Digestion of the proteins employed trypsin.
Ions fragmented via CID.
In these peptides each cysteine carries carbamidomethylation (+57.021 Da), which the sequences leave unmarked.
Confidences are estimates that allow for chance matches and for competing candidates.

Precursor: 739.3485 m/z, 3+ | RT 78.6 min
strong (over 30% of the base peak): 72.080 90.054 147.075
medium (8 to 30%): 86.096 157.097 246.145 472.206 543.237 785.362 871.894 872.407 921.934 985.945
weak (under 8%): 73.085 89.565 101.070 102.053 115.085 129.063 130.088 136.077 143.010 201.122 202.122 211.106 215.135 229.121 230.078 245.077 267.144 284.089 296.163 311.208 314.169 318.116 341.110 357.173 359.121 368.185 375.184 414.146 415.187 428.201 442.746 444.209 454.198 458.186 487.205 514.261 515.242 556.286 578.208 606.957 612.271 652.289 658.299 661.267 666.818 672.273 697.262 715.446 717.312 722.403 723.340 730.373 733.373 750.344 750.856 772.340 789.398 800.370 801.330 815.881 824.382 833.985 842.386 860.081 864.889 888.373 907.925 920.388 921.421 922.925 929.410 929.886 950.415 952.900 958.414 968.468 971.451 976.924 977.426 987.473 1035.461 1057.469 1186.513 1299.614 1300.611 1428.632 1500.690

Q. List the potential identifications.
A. GGDELAELGELDEREEVEVGA (confidence 0.99)

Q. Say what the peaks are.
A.
y2+	147.08
imm V	72.08
y1+	90.05
imm L/I	86.10
y3+	246.15
b18++	985.95
b8+	785.36
VG internal	157.10
b6+	543.24
b16++	871.89
b5+	472.21
imm E	102.05
b17++	921.42
b3+	230.08
b4+	359.12
b9+	842.39
b18-NH3++	977.43
b7+	672.27
b19++	1035.46
b5-H2O+	454.20
ELA internal	314.17
DE internal	245.08
y4-H2O+	357.17
a5+	444.21
LDER internal	514.26
ELDE internal	487.21
y4+	375.18
b18-H2O++	976.92
b4-H2O+	341.11
a6+	515.24
b9-H2O+	824.38